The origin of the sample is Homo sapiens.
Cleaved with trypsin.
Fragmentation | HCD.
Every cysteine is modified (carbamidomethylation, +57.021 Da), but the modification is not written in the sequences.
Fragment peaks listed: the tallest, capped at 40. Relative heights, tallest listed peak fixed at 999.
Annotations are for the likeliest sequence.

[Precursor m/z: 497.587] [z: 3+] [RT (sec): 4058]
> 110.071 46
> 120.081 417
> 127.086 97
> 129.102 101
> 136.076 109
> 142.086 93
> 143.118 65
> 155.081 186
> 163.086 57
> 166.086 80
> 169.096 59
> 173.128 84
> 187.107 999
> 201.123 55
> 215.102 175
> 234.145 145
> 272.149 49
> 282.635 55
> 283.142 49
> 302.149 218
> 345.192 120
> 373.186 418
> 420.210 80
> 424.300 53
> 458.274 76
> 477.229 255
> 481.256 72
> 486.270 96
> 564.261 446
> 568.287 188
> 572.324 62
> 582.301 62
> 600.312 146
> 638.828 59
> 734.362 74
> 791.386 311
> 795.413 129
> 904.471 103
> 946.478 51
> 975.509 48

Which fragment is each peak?
234.145 y2 +SK
420.210 y4 +GE
477.229 y5 +G
564.261 y6 +S
282.635 y6²⁺
734.362 y8 +GL
791.386 y9 +G
904.471 y10 +I
975.509 y11 +A
638.828 y14²⁺ +PGF
215.102 b2 +DV
129.102 y1-H2O
187.107 a2
127.086 internal-PG-CO
155.081 internal-PG
173.128 internal-LS-CO
201.123 internal-LS
302.149 internal-PGF
373.186 internal-PGFA
486.270 internal-PGFAI
120.081 Imm-F

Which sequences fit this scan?
DVPGFAIGGLSGGESK
Assignment confidence: 99%
Lower-ranked matches: none in contention

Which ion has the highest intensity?
The signal at m/z 187.107 is annotated a2: the first 2 residues (DV), charge 1+, minus CO.

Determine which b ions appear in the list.
b2.

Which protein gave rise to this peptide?
Queuine tRNA-ribosyltransferase catalytic subunit 1 (QTRT1, Q9BXR0), residues 221 to 236.

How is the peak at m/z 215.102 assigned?
The signal at m/z 215.102 corresponds to b2, namely the first 2 residues (DV), charge 1+.